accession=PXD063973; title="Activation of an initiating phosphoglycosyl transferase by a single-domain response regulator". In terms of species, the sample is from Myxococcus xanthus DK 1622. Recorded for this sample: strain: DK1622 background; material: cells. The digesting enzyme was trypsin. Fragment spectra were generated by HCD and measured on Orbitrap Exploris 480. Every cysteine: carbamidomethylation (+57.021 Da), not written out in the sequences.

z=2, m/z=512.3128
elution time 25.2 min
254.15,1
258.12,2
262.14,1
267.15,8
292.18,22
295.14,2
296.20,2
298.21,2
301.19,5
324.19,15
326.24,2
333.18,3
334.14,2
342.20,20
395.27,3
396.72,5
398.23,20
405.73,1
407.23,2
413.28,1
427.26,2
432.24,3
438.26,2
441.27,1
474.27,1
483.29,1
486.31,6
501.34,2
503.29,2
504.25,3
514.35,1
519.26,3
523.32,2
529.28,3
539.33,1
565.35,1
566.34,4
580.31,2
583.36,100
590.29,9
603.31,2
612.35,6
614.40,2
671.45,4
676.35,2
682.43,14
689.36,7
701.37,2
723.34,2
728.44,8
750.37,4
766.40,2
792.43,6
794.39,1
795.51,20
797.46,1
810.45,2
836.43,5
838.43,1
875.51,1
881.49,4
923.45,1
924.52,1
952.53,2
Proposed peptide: EVLVPPTLR
P(correct): 99%
Modifications: none | Monoisotopic mass: 1022.6124 Da | Error: -1.4 ppm | Share of listed intensity explained: 55% | Backbone bonds with an ion: 4 of 8 | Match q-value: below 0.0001 | From protein: histidine kinase (MXAN_2785, Q1D8M1) | Protein positions: 925-933 | Taxon: Myxococcus xanthus | Observed mass: 1022.611 Da
Peak annotations:
y5 583.36
y5^2 292.18
y7 795.51
b3 342.20
b3-H2O 324.19
y6 682.43
y4 486.31
y5-NH3 566.34
b4 441.27
a4 413.28
y5-H2O 565.35